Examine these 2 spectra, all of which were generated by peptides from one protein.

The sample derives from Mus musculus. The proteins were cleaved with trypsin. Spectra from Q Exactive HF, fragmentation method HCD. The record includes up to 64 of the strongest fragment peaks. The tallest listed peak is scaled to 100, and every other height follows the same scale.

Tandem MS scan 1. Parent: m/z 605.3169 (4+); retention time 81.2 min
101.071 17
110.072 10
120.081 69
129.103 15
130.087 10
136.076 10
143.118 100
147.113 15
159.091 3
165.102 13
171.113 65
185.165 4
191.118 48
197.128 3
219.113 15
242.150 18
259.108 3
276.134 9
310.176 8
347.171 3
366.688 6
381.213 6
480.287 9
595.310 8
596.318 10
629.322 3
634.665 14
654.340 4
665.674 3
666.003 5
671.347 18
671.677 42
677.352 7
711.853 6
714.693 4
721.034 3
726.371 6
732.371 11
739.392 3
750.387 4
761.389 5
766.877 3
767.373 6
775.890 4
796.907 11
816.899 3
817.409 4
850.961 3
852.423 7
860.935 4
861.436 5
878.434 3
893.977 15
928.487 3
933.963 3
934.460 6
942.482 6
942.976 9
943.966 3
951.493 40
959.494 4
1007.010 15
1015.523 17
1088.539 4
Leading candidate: AVAFQN(deam)SQTRIIENLHDVAYK - 0.95
Fragment ions: {"147.11": "y1+", "310.18": "y2+", "381.21": "y3+", "480.29": "y4+", "595.31": "y5+", "732.37": "y6+", "366.69": "y6++", "959.49": "y8+", "1088.54": "y9+", "893.98": "y15++", "596.32": "y15+++", "951.49": "y16++", "634.67": "y16+++", "1015.52": "y17++", "677.35": "y17+++", "726.37": "y18+++", "171.11": "b2+", "242.15": "b3+", "129.10": "y1-H2O+", "130.09": "y1-NH3+", "942.98": "y16-NH3++", "1007.01": "y17-NH3++", "143.12": "a2+", "191.12": "int(AF-CO)", "219.11": "int(AF)", "276.13": "int(FQ)", "347.17": "int(AFQ)", "101.07": "imm Q", "110.07": "imm H", "120.08": "imm F", "136.08": "imm Y"}

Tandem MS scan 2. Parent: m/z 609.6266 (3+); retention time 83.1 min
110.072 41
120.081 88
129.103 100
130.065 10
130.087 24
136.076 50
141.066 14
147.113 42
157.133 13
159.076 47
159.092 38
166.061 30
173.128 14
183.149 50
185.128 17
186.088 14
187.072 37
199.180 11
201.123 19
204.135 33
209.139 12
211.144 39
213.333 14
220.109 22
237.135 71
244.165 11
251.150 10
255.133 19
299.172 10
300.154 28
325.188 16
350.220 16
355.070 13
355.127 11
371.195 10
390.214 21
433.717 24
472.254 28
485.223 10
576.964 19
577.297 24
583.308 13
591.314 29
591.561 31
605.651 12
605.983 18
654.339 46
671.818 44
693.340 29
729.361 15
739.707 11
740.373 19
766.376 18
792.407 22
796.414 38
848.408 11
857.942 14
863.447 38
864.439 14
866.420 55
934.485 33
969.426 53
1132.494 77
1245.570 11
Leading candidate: N(deam)ALANPLYCPDYRMGK - 0.90
Fragment ions: {"147.11": "y1+", "204.14": "y2+", "654.34": "y5+", "866.42": "y7+", "433.72": "y7++", "969.43": "y8+", "485.22": "y8++", "1132.49": "y9+", "1245.57": "y10+", "671.82": "y11++", "187.07": "b2+", "300.15": "b3+", "371.20": "b4+", "129.10": "y1-H2O+", "130.09": "y1-NH3+", "848.41": "y7-H2O+", "159.08": "a2+", "299.17": "int(LAN)", "325.19": "int(NPL)", "136.08": "imm Y"}

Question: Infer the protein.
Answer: Cytochrome b-c1 complex subunit 2, mitochondrial (Uqcrc2, Q9DB77).

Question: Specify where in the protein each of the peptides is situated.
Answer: AVAFQNSQTRIIENLHDVAYK (163-183), NALANPLYCPDYRMGK (184-199).

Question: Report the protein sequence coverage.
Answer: They cover 37 of 453 residues (8%).